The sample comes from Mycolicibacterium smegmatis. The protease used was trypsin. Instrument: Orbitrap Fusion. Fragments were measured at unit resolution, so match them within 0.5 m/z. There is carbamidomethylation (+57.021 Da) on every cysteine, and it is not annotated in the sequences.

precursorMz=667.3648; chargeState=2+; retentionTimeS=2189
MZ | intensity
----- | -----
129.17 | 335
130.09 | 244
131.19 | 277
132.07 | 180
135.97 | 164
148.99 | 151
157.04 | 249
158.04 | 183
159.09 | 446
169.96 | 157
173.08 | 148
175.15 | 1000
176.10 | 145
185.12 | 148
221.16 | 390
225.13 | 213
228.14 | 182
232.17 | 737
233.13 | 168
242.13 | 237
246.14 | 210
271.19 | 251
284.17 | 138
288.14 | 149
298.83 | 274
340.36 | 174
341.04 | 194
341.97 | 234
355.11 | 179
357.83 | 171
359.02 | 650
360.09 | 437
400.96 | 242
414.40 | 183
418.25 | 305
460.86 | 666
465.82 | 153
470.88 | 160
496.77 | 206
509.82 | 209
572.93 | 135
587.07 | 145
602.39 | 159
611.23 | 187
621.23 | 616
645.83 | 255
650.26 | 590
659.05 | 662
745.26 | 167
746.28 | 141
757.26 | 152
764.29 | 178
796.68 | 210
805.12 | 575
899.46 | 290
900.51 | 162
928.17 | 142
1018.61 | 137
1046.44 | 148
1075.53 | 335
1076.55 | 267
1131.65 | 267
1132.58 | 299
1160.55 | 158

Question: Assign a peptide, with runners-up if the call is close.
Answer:
1. LQGDRETVFLR (99%)

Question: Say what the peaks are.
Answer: y1 = 175.15; y7^2 = 460.86; b8 = 899.46; a3 or y2-NH3 = 271.19; y1-H2O = 157.04; b2 = 242.13; b2-NH3 = 225.13; b4 = 414.40; y6 = 764.29; b8+i = 900.51; y2 = 288.14; b9 = 1046.44; y8-NH3 or a9 = 1018.61

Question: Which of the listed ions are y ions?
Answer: y1, y2, y6 and y7.

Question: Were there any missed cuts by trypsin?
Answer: Yes, 1: after R5.

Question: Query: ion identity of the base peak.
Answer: m/z 175.15 is y1: the last residue (R), charge 1+.

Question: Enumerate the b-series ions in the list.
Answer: b2, b4, b8 and b9.